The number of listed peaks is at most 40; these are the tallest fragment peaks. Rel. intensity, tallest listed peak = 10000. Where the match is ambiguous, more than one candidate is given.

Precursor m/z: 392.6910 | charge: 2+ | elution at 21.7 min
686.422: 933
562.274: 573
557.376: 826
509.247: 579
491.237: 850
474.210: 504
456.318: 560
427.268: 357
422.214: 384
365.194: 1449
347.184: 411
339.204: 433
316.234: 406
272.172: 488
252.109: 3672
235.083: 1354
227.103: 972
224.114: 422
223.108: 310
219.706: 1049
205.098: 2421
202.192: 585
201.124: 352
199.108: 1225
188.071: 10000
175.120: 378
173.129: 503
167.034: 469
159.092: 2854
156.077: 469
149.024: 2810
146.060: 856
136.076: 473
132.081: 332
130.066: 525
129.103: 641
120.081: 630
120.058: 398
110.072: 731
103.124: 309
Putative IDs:
- NHLGSAW | 98%
Mods: none; Monoisotopic mass: 783.3664 Da; Precursor mass error: +1.3 ppm; Share of listed intensity explained: 36%; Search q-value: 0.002; Source protein: Filaggrin (FLG, P20930); Species: Homo sapiens; Observed mass: 783.367 Da; Specificity: one end was not made by the enzyme
Fragment matches:
205.098	y1
252.109	b2
365.194	b3
422.214	b4
509.247	b5
235.083	b2-NH3
347.184	b3-H2O
491.237	b5-H2O
562.274	b6-H2O
224.114	a2
110.072	Imm-H
159.092	Imm-W

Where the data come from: In terms of species, the sample is from Homo sapiens. Recorded for this sample: material: skin epidermis. Digested with trypsin. The instrument in this experiment was Q Exactive; ions were fragmented by HCD.